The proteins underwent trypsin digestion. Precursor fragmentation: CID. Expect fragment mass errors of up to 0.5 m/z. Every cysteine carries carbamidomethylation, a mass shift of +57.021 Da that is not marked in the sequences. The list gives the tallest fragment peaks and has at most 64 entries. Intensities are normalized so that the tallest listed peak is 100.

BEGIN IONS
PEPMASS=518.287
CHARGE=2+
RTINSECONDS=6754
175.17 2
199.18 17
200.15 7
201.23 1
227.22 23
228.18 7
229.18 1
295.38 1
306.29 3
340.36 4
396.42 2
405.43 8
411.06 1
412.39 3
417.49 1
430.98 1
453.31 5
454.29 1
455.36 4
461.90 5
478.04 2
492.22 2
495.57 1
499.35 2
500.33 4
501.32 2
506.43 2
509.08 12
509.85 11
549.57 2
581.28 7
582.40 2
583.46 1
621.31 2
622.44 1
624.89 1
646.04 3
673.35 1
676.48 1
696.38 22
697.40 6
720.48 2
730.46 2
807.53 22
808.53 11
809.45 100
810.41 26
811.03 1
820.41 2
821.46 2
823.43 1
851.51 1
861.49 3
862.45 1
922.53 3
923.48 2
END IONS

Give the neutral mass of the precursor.
Computed: 1034.559 Da. Method: (m/z − 1.00728) × 2.

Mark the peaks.
a2: 199.18
b2: 227.22
y2: 306.29
b3: 340.36
y6(2+): 405.43
y3: 453.31
y3 iso1: 454.29
b4: 455.36
y7(2+): 461.90
precursor-H2O(2+): 509.08
y4: 581.28
y4 iso1: 582.40
y5: 696.38
y5 iso1: 697.40
y6: 809.45
y6 iso1: 810.41
b7: 861.49
b7 iso1: 862.45
y7: 922.53
y7 iso1: 923.48

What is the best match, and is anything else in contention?
ILLDQFMR [99%]

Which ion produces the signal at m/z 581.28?
The ion y4 gives the peak at m/z 581.28; it corresponds to the last 4 residues (QFMR), charge 1+.